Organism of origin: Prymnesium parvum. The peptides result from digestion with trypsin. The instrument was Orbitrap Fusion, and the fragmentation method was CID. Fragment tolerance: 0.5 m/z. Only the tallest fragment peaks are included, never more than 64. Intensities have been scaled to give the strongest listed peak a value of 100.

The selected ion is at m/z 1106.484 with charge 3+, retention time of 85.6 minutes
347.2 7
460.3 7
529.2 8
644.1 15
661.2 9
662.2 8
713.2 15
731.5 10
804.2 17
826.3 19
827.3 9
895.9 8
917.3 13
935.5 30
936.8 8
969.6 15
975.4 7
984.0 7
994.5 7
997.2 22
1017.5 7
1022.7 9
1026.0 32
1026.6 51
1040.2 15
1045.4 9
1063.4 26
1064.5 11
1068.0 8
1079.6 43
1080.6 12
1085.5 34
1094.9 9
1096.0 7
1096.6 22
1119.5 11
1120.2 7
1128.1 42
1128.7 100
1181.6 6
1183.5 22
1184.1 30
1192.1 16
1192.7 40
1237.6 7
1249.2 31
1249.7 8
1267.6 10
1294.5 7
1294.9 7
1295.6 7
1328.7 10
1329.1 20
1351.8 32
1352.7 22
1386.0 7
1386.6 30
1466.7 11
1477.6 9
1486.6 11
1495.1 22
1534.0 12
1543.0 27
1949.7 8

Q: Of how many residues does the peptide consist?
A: Number of residues: 32.

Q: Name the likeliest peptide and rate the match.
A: EAEGC[Carbamidomethyl]DC[Carbamidomethyl]LQGFNM[Oxidation]THSLGGGTGSGM[Oxidation]GTLLISK
Confidence in the match: 99%
Other possibilities: none found

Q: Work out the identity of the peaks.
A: {"347.2": "y3", "460.3": "y4", "529.2": "b5-H2O", "644.1": "b6-H2O", "731.5": "y7", "804.2": "b7-H2O", "895.9": "y19++", "917.3": "b8-H2O", "935.5": "y9", "984.0": "b17++", "997.2": "y29+++", "1022.7": "y10", "1026.0": "y21++", "1045.4": "b9-H2O", "1063.4": "b9", "1064.5": "b9 isotope", "1079.6": "y11", "1080.6": "y11 isotope", "1120.2": "b21++", "1128.1": "y23++", "1192.1": "y24++ or b23++", "1237.6": "y13", "1267.6": "b11", "1294.9": "y14", "1329.1": "y26++", "1351.8": "y15", "1352.7": "y15 isotope", "1386.6": "y27++", "1477.6": "b29-NH3++ or b29-H2O++", "1495.1": "y29++", "1543.0": "b30++", "1949.7": "b17-NH3"}

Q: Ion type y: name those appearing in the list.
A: y3, y4, y7, y9, y10, y11, y13, y14, y15, y19, y21, y23, y26, y27 and y29.